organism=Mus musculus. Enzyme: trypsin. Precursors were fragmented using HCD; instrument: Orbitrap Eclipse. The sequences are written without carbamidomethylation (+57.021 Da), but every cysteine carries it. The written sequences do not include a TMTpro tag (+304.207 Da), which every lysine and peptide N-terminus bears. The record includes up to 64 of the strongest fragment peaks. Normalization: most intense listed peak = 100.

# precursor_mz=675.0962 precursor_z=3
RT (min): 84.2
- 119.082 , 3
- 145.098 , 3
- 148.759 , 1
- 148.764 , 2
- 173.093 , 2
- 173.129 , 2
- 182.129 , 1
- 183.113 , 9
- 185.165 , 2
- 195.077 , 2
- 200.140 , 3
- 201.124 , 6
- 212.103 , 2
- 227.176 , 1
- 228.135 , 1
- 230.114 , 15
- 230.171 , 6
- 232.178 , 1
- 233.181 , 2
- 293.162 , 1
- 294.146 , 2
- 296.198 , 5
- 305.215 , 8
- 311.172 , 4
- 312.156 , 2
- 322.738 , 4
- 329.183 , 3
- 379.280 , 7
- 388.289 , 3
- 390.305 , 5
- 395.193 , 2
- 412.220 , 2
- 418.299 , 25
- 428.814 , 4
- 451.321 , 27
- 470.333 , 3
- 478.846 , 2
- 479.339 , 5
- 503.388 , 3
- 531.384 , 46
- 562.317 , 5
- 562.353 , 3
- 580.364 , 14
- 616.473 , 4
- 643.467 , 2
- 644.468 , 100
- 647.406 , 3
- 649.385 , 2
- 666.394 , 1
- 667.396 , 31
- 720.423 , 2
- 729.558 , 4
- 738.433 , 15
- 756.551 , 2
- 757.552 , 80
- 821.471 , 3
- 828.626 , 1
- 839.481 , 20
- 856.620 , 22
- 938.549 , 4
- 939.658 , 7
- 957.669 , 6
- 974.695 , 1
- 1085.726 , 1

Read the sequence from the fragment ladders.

Precursor m/z 675.0962 at 3+ works out to 2022.267 Da neutral mass.

y ladder, starting at 19.018 for water plus a proton, read from the C-terminus:
y1 451.321: +432.303 = K(+304.21)
y2 580.364: +129.043 = E
y3 667.396: +87.032 = S
y4 738.433: +71.037 = A
y5 839.481: +101.048 = T
y6 938.549: +99.068 = V
From the final y ion to the full peptide (MH+): 1084.73 = residues left unassigned

b series read N-terminus first; origin at a proton (1.007):
b1 418.299: +417.292 = L/I with the terminal +304.21
b2 531.384: +113.085 = L/I
b3 644.468: +113.084 = L/I
b4 757.552: +113.084 = L/I
b5 856.620: +99.068 = V
b6 957.669: +101.049 = T
b7 1085.726: +128.057 = Q

Assigned peptide LILLVTQVTASEK, theoretical mass 2022.259 Da. The ladders do not distinguish L from I.

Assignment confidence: almost certain, 99%
Peak annotations:
mz,ion
451.321,y1
580.364,y2
667.396,y3
738.433,y4
839.481,y5
938.549,y6
418.299,b1
531.384,b2
644.468,b3
757.552,b4
856.620,b5
957.669,b6
1085.726,b7
562.353,y2-H2O
649.385,y3-H2O
720.423,y4-H2O
821.471,y5-H2O
939.658,b6-H2O
390.305,a1
503.388,a2
616.473,a3
729.558,a4
828.626,a5
145.098,int. TA-CO
173.093,int. TA
173.129,int. VT-CO
183.113,int. VT-H2O
200.140,int. QV-CO
201.124,int. VT
212.103,int. TQ-H2O
227.176,int. IL
228.135,int. QV
230.114,int. TQ
311.172,int. VTQ-H2O
329.183,int. VTQ
305.215,whole tag